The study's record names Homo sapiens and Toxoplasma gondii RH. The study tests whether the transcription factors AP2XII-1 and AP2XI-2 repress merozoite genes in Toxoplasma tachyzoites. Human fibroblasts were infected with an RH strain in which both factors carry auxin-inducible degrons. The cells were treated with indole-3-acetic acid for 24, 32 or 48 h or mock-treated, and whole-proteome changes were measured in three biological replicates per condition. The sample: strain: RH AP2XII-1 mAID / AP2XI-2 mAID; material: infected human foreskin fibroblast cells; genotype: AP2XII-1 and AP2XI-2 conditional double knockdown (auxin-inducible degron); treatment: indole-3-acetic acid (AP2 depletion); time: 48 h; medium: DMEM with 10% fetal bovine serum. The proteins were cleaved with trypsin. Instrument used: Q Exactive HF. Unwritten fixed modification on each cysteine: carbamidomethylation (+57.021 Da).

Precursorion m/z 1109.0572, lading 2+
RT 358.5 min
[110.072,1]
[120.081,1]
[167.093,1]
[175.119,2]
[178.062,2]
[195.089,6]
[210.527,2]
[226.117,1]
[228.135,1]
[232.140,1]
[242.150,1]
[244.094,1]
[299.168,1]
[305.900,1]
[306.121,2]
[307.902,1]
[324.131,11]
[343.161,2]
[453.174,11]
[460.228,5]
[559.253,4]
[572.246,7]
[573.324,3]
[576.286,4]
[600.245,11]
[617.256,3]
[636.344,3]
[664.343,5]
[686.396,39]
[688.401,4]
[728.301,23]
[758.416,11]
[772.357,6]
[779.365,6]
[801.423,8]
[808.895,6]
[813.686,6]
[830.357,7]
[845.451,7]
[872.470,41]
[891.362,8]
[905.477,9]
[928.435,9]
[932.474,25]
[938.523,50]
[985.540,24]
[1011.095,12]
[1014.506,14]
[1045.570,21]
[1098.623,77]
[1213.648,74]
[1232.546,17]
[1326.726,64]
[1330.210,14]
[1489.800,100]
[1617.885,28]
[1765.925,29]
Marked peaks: [(175.119, "y1"), (232.140, "y2"), (460.228, "y4"), (686.396, "y6"), (801.423, "y7"), (872.470, "y8"), (985.540, "y9"), (1098.623, "y10"), (1213.648, "y11"), (1326.726, "y12"), (1489.800, "y13"), (1617.885, "y14"), (195.089, "b2"), (324.131, "b3"), (453.174, "b4"), (600.245, "b5"), (728.301, "b6"), (891.362, "b7"), (1232.546, "b10"), (306.121, "b3-18"), (167.093, "a2"), (572.246, "a5"), (228.135, "int IN"), (110.072, "immonium H"), (120.081, "immonium F")]
Best candidate: GHEEFQYLDLIADIINNGR, 0.99
Modifications: none | Monoisotopic mass: 2216.0862 Da | Backbone bonds with an ion: 15 of 18 | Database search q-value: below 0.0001 | Organism: Toxoplasma gondii | Measured neutral mass: 2216.100 Da